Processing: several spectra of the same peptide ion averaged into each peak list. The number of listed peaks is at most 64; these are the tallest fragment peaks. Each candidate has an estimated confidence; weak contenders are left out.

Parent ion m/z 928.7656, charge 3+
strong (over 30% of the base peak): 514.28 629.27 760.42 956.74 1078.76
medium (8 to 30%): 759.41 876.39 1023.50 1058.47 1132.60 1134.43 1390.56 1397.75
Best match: (+304.21)-ADGLVDM(+15.99)PYISDENADEDPEIR
Assignment confidence: 60%
Not ruled out: none found
Annotation: 514.28 y4, 629.27 y5, 760.42 b5, 956.74 b15++, 1058.47 y9, 1078.76 b17++

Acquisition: The sample material stems from Arabidopsis thaliana. Spectra were acquired by CID fragmentation. Fragment m/z values are accurate only to about 0.5.